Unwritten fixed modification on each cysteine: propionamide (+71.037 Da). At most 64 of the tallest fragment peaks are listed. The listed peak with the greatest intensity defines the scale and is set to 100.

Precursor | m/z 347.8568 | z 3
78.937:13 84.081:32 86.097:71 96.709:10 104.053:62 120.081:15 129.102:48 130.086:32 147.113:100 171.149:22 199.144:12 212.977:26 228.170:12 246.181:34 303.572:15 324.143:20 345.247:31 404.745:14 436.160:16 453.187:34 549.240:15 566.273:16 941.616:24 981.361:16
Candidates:
1. WHELMVVK (99%)
Modifications: none | Theoretical neutral mass: 1040.5477 Da | Mass error: +0.8 ppm | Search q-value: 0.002 | From protein: Acid ceramidase (ASAH1, Q17QB3) | Residues: 62-69 | Organism: Bos taurus | Observed mass: 1040.549 Da | Stretches of unproven order: W1-H2
Ion assignments:
78.937 13 ?
84.081 32 Imm-K-NH3
86.097 71 Imm-L/I
96.709 10 ?
104.053 62 Imm-M
120.081 15 ?
129.102 48 y1-H2O
130.086 32 y1-NH3
147.113 100 y1
171.149 22 int. VV-CO
199.144 12 int. VV
212.977 26 ?
228.170 12 y2-H2O
246.181 34 y2
303.572 15 ?
324.143 20 b2
345.247 31 y3
404.745 14 ?
436.160 16 ?
453.187 34 b3
549.240 15 ?
566.273 16 b4
941.616 24 ?
981.361 16 ?

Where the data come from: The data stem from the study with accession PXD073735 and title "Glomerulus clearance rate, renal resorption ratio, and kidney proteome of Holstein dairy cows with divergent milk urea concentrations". organism=Bos taurus. Conditions of this sample: strain: German Holstein; material: kidney cortex and medulla; medium: total mixed ration, 15% crude protein. Protease for the digest: trypsin. The measurements were made on Q Exactive HF.